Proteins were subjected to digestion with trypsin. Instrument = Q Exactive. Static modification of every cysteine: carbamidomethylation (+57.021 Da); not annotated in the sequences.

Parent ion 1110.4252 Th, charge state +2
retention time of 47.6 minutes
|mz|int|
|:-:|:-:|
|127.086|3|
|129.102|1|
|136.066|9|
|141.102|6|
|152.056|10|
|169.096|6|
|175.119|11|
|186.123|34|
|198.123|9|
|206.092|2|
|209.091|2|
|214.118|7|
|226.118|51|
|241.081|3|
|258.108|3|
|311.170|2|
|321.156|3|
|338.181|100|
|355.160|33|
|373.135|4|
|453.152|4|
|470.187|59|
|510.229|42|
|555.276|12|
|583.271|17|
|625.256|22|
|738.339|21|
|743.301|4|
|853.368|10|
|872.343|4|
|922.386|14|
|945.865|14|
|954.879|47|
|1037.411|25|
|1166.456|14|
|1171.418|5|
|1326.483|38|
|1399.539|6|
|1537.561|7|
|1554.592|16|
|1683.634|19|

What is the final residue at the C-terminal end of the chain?
R, arginine.

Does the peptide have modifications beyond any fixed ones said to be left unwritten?
Yes, the peptide carries phosphorylation on S11.

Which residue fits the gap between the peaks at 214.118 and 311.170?
The peaks are 97.052 apart, matching proline (P) with residue mass 97.053.

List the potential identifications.
NVPQEDICEDS[+79.9663]DIDGDYR
Certainty: 99%
Runners-up: none close

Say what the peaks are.
175.12 y1, 186.12 a2, 198.12 internal-PQ-CO, 214.12 b2, 226.12 internal-PQ, 258.11 internal-QE, 311.17 b3, 321.16 y2-NH3, 338.18 y2, 355.16 internal-PQE, 373.14 internal-QED, 470.19 internal-PQED, 510.23 y4, 583.27 internal-PQEDI, 625.26 y5, 738.34 y6, 743.30 internal-PQEDIC, 853.37 y7, 922.39 y8-H3PO4, 954.88 y16-H3PO4++, 1037.41 y9-H3PO4, 1166.46 y10-H3PO4, 1326.48 y11-H3PO4, 1554.59 y13-H3PO4, 1683.63 y14-H3PO4

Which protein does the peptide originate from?
Importin subunit alpha-3 (Kpna4, O35343), residues 50 to 67.

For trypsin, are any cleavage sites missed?
There are none.

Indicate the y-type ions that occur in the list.
y1, y2, y4, y5, y6 and y7.

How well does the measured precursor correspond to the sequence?
Calc. m/z 1110.4254, error -0.2 ppm.